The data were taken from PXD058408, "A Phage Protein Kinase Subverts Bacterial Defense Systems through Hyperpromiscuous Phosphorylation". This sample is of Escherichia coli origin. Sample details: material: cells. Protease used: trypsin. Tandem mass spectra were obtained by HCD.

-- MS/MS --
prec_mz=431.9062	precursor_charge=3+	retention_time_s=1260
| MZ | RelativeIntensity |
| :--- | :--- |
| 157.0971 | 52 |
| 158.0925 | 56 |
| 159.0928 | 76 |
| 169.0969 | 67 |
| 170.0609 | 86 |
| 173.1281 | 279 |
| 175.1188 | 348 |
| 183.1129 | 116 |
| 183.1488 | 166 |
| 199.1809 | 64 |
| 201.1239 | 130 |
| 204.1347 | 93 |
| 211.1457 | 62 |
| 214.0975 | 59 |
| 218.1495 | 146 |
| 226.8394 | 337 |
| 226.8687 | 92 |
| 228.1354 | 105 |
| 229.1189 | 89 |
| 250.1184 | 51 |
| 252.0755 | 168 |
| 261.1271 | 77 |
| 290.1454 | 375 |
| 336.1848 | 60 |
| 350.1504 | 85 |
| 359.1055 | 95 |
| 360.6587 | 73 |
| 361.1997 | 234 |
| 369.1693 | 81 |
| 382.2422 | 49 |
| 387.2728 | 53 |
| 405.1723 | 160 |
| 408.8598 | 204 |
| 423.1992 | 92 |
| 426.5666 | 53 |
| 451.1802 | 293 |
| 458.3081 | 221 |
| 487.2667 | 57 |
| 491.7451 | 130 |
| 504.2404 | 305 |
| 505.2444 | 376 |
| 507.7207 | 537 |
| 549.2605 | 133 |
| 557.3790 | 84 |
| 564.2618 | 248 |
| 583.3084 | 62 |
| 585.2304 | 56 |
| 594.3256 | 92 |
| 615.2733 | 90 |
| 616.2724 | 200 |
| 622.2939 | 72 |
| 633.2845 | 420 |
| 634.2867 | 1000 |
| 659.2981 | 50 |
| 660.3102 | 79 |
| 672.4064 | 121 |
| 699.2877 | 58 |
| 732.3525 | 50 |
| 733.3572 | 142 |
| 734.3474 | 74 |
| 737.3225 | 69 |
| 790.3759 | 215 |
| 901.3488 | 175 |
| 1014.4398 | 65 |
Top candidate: KNNQHDVAIVR, 90%
Mods: none; Chemical formula: C54H92N20O17; Calculated monoisotopic mass: 1292.6949 Da; Precursor error: +1.4 ppm; Protein: 2-oxoglutarate dehydrogenase E1 component (sucA, P0AFG5); Protein positions: 834-844; Measured neutral mass: 1292.697 Da; Stretches of unproven order: N2-H5, I9-V10
Explained peaks:
y1-17	158.0925
y1	175.1188
b6-17^2	360.6587
b6^2	369.1693
y3	387.2728
y4	458.3081
y5	557.3790
y10^2	583.3084
b5	622.2939
y6	672.4064
b6	737.3225
Further peaks fit a co-eluting peptide: AGVEVDDR/2 at m/z 430.71, with b3 228.1354, y2 290.1454, y3 405.1723, y4 504.2404, y5 633.2845, y6 732.3525